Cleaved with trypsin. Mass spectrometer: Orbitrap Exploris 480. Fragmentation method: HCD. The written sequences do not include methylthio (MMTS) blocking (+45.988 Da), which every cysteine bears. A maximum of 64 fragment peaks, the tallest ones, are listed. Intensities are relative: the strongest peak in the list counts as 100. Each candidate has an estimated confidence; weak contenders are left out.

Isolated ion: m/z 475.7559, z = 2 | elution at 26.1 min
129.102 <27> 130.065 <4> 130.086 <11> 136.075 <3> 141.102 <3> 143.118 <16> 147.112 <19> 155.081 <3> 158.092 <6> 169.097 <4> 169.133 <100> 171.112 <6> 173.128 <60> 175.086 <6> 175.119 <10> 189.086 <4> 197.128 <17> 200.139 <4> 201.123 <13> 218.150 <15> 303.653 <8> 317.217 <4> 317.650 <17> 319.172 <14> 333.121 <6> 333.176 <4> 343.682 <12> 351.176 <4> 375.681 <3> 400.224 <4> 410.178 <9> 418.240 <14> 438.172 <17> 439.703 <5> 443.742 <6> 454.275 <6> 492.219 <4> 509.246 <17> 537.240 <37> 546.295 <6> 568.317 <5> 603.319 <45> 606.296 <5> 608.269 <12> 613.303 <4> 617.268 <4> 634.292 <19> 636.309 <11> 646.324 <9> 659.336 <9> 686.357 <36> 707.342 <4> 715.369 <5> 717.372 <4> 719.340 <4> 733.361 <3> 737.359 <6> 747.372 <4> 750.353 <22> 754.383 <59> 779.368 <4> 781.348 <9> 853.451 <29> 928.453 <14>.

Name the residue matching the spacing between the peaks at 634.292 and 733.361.
Gap of 99.069 observed, consistent with residue mass 99.068 for valine (V).

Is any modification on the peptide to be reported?
None.

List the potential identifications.
PVGENHVAK (99%)

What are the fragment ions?
169.133: a(2) | 754.383: y(7) | 853.451: y(8) | 129.102: y(1)-H2O | 147.112: y(1) | 634.292: b(6) | 438.172: int(GENH) | 197.128: b(2) | 317.650: b(6)(2+) | 218.150: y(2) | 201.123: y(2)-NH3 | 130.086: y(1)-NH3 | 454.275: y(4) | 737.359: y(7)-NH3 | 606.296: a(6) | 568.317: y(5) | 317.217: y(3) | 200.139: y(2)-H2O | 351.176: int(NHV) | 617.268: b(6)-NH3 | 733.361: b(7)